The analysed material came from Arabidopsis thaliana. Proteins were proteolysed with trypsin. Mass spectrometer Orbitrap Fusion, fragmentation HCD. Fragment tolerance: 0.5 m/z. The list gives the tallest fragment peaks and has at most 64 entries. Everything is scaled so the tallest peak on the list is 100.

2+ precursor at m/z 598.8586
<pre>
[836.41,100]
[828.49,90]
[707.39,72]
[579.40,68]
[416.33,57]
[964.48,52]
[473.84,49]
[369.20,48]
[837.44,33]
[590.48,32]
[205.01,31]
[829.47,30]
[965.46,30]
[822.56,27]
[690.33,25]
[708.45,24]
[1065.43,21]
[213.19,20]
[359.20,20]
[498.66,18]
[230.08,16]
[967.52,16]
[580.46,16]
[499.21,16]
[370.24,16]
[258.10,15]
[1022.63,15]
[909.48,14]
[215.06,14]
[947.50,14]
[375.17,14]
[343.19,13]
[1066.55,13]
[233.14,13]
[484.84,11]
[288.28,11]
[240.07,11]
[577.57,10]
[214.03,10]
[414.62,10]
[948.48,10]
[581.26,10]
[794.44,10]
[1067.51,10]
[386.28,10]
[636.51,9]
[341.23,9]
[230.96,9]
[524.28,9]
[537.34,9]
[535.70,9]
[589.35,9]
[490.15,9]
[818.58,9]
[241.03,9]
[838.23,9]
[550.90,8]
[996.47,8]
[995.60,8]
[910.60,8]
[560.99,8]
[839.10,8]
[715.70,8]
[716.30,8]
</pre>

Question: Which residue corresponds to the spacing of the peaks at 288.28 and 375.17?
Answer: The gap comes to 86.89. The residue that fits is serine (S), residue mass 87.03.

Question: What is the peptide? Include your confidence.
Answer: IVRPAVGESIR (prob. 0.99)

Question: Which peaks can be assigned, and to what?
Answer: y8+ at 828.49; b3+ at 369.20; y8+ M+1 at 829.47; b8+ at 822.56; b2+ at 213.19; y9-NH3+ at 967.52; b3+ M+1 at 370.24; b10+ at 1022.63; b9+ at 909.48; y3+ at 375.17; y2+ at 288.28; b6+ at 636.51; a3+ at 341.23; b5+ at 537.34; b9+ M+1 at 910.60